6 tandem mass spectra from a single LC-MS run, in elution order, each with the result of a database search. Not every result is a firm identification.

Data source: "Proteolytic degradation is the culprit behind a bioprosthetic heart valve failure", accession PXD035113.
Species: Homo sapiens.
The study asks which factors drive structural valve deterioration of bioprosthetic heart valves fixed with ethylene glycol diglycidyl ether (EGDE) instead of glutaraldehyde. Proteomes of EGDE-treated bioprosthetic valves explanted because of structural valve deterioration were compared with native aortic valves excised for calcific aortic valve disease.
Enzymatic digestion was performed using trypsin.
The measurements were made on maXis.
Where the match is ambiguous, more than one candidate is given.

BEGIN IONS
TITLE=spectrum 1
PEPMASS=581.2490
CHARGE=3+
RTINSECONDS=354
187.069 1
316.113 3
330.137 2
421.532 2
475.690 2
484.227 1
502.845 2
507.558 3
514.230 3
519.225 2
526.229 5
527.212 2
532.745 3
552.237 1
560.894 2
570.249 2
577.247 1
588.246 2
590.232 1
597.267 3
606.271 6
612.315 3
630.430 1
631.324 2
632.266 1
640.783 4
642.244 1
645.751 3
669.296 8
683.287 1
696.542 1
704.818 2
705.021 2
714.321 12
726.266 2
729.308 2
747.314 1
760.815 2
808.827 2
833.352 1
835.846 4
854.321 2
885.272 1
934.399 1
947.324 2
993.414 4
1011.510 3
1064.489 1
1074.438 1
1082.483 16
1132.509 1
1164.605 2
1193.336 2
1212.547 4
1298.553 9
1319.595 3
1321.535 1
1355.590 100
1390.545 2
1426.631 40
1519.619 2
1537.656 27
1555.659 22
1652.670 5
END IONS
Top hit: ADEAGSEADHEGTHSTK
Certainty: 0.85
Other contenders: something unlisted (prob. 0.15)
Annotation:
187.07: b2
316.11: b3
519.23: y15(3+)
532.75: y10-H2O(2+)
597.27: y11-H2O(2+)
606.27: y11(2+)
612.32: y6-H2O
640.78: y12-H2O(2+)
642.24: b7-H2O
669.30: y13-H2O(2+)
704.82: y14-H2O(2+)
835.85: y16(2+)
1064.49: y10-H2O
1082.48: y10
1298.55: y12
1355.59: y13
1426.63: y14
1537.66: y15-H2O
1555.66: y15
1652.67: y16-H2O

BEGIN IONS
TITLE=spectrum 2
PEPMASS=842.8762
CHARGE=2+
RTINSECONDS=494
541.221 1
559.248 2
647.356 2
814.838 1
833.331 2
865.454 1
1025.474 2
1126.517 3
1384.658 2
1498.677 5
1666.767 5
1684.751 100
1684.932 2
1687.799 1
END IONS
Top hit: ADDKETC(+57.02)FAEEGK(+57.02)K
Certainty: 0.15
Other contenders: ADDKETC(+57.02)FAE(+57.02)EGKK (prob. 0.10); ADDKETC(+57.02)FAEE(+57.02)GKK (prob. 0.10); something unlisted (prob. 0.65)
Same sequence; the site is what is uncertain.
Annotation, taking the likeliest candidate:
541.22: b5-H2O
865.45: y7
1025.47: y8
1126.52: y9
1498.68: y12
1684.75: p

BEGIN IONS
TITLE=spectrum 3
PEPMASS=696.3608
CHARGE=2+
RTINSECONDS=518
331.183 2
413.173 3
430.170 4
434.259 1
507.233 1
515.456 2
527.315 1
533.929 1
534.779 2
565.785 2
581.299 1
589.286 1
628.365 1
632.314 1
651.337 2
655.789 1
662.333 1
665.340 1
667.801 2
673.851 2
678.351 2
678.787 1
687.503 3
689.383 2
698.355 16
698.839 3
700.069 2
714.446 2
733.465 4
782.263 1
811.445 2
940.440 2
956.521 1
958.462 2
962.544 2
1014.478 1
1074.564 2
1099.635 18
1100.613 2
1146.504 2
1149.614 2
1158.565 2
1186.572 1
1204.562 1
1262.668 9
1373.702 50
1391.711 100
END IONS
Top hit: EYHTEK(+57.02)LVTSK
Certainty: 0.35
Other contenders: something unlisted (prob. 0.65)
Annotation:
430.17: b3
434.26: y4
714.45: y6-H2O
940.44: b7-H2O
958.46: b7
962.54: y8
1158.57: b9
1262.67: y10
1391.71: p

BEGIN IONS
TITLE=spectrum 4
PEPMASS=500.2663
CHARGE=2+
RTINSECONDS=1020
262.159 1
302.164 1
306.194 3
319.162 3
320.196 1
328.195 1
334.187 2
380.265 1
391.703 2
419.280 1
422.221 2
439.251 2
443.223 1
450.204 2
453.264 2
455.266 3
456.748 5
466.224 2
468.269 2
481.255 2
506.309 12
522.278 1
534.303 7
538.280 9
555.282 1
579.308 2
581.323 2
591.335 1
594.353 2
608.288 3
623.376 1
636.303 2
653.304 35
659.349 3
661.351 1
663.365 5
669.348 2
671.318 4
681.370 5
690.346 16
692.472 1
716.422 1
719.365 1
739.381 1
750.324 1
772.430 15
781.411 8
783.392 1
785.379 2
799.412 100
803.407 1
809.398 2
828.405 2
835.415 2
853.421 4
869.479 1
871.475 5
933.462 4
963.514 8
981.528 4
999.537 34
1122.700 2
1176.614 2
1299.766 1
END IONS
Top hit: SLHT(-18.01)LFGDK
Certainty: 0.80
Other contenders: something unlisted (prob. 0.20)
Annotation:
319.16: y3
334.19: int. LHT(-18.01)
391.70: y7-NH3(2+)
456.75: y8(2+)
466.22: y4
481.26: int. HT(-18.01)LF
506.31: a5
534.30: b5
579.31: y5
663.37: b6-H2O
681.37: b6
781.41: y7-H2O
799.41: y7
835.42: b8-H2O
853.42: b8

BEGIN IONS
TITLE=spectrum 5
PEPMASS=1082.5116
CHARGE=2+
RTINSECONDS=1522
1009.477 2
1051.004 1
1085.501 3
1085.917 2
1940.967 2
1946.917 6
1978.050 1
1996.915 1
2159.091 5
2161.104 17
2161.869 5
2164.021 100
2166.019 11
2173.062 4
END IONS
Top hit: no reliable match

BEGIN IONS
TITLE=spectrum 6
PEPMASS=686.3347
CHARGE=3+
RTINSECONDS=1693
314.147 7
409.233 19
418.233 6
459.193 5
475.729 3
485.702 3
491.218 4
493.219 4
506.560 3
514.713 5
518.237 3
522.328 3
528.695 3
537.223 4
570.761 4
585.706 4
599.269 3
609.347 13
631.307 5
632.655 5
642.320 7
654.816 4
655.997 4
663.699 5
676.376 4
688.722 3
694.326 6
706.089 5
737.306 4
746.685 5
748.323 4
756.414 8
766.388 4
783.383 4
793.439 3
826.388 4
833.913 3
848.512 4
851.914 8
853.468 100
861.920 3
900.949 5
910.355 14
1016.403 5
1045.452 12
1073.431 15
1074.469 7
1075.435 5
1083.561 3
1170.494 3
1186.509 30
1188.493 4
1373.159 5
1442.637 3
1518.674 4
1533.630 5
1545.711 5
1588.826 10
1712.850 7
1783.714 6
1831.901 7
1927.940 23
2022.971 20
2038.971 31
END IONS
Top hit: EPQDTYH(+57.02)YLPFSLPHR
Certainty: 0.25
Other contenders: EPQD(+57.02)TYHYLPFSLPHR (prob. 0.10); something unlisted (prob. 0.65)
Same sequence; the site is what is uncertain.
Annotation, taking the likeliest candidate:
409.23: y3
418.23: y7-H2O(2+)
537.22: b8-H2O(2+)
609.35: y5
756.41: y6
851.91: y13(2+)
853.47: y7
1073.43: b8-H2O
1186.51: b9-H2O
1927.94: y15